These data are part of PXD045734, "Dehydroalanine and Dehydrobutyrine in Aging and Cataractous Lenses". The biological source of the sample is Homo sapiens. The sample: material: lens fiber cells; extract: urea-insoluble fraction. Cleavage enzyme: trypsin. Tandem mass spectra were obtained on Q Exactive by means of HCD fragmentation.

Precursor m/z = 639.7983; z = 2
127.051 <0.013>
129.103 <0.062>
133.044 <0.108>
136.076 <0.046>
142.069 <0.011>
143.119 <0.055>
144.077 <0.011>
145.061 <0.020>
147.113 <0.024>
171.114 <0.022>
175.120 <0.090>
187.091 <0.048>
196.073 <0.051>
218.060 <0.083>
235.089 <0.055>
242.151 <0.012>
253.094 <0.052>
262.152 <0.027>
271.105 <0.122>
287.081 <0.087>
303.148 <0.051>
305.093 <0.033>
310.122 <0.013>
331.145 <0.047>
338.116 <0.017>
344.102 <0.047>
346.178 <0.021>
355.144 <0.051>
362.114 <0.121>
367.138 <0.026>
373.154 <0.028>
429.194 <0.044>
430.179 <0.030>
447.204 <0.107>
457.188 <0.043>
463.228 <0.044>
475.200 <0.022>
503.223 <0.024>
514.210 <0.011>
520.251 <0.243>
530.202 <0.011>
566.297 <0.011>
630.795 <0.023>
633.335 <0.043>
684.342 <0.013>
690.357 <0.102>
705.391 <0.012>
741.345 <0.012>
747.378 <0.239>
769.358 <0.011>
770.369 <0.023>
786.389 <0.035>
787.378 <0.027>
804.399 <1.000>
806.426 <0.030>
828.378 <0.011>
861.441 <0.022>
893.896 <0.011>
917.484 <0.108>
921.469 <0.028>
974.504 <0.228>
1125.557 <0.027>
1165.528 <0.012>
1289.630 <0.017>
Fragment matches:
  127.05 b_2-18
  133.04 imm(C(cam))
  143.12 int. GI-28
  145.06 b_2
  171.11 int. GI
  175.12 y_1
  218.06 int. C[Carbamidomethyl]G
  262.15 y_2
  287.08 b_3-18
  305.09 b_3
  331.15 int. C[Carbamidomethyl]GI
  344.10 b_4-18
  362.11 b_4
  447.20 a_5
  457.19 b_5-18
  463.23 y_5
  475.20 b_5
  503.22 y_6-17
  514.21 b_6-18
  520.25 y_6
  630.80 p-18^2
  633.34 y_7
  690.36 y_8
  741.35 b_9-18
  747.38 y_9
  786.39 y_10-18
  787.38 y_10-17
  804.40 y_10
  917.48 y_11
  974.50 y_12
Proposed sequence: GSC[Carbamidomethyl]GIGGGIGGGSSR (99%)
Molecular formula: C48H83N19O20S; Calculated mass: 1277.5782 Da; Precursor mass error: +3.0 ppm; Intensity explained: 75%; Measured neutral mass: 1277.582 Da; Residues the ladder does not order: G1-S2, G11-S13